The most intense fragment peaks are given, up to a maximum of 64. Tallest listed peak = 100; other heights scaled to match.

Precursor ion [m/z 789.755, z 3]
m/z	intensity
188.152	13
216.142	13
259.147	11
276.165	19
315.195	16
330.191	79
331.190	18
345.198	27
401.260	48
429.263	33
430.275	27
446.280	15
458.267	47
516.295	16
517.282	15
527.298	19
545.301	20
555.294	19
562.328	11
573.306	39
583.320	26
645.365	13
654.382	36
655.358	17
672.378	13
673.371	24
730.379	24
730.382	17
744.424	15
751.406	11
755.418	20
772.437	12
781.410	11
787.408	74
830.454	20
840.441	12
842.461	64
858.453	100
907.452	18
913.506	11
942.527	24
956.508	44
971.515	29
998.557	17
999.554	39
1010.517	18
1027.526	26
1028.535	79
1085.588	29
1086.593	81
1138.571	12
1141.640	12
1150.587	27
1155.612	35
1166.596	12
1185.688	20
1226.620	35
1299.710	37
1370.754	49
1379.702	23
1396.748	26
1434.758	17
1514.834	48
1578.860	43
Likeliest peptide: [iTRAQ4plex]-EALSQGGAIGLAQANSTAHTGIR
Confidence in the match: confident
Alternative assignments: nothing close
Modified residues: an iTRAQ 4-plex tag on the N-terminus
Chemical formula: C96[13C]3H167N32[15N]O34
Monoisotopic mass: 2366.2424 Da
Matched intensity: 44%
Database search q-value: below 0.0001
Precursor neutral mass: 2366.243 Da
Assigned peaks:
- a3, 430.275
- y4, 446.280
- b3, 458.267
- b4-H2O, 527.298
- b4, 545.301
- y5, 583.320
- b5-H2O, 655.358
- b5, 673.371
- b6, 730.382
- y7, 755.418
- b7, 787.408
- a8, 830.454
- b8-H2O, 840.441
- y8, 842.461
- b8, 858.453
- y9, 956.508
- b9, 971.515
- y10-NH3, 1010.517
- y10, 1027.526
- b10, 1028.535
- y11-NH3, 1138.571
- b11, 1141.640
- y12, 1226.620
- y14-NH3, 1379.702
- y14, 1396.748

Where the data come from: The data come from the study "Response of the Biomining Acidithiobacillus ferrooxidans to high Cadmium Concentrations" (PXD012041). Source organism: Acidithiobacillus ferrooxidans ATCC 53993. Sample conditions: strain: ATCC 53993; material: cells; itraq mix: control (114), adapted to 100 mM CdSO4 (115), 60 min shock in 75 mM CdSO4 (116). The proteins had been digested by trypsin. Tandem mass spectra were obtained on TripleTOF 5600.